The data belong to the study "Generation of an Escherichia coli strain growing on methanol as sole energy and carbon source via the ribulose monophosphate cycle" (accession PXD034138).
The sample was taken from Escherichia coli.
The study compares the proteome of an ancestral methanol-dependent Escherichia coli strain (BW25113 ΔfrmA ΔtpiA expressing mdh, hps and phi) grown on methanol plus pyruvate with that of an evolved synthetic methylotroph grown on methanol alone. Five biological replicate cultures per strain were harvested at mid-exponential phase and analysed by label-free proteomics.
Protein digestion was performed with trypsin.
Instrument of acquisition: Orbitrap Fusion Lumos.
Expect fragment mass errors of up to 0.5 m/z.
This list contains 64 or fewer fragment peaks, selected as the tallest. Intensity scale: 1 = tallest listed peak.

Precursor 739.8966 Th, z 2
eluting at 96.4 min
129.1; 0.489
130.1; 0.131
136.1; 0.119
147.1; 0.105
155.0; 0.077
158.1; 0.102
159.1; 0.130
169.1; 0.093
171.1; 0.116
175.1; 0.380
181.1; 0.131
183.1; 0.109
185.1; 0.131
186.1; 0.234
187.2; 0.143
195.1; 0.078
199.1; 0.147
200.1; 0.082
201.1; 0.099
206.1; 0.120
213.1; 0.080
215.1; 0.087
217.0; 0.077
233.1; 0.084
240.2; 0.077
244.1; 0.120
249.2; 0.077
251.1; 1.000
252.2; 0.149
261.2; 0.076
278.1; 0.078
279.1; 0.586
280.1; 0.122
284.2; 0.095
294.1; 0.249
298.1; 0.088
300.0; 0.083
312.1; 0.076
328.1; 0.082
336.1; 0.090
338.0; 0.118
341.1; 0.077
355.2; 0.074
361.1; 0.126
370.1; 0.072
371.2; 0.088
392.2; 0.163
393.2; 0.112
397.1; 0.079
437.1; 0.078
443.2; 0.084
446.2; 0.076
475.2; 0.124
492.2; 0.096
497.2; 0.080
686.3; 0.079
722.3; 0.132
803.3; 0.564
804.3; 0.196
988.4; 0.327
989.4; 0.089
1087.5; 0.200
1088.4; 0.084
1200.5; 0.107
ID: MFIVGKPTIMGER [99%]
Formula: C66H111N17O17S2
Calculated monoisotopic mass: 1477.7785 Da
Precursor mass error: +0.1 ppm
Share of listed intensity explained: 44%
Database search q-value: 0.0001
Observed mass: 1477.779 Da
Order not shown by the fragments: M1-F2, G5-K6, P7-I9, G11-E12
Peak labels:
| m/z | ion |
|---|---|
| 175.1 | y1 |
| 361.1 | y3 |
| 492.2 | y4 |
| 803.3 | y7 |
| 988.4 | y9 |
| 1087.5 | y10 |
| 1200.5 | y11 |
| 279.1 | b2 |
| 392.2 | b3 |
| 158.1 | y1-NH3 |
| 475.2 | y4-NH3 |
| 261.2 | b2-H2O |
| 251.1 | a2 |
| 804.3 | y7 M+1 |
| 989.4 | y9 M+1 |
| 1088.4 | y10 M+1 |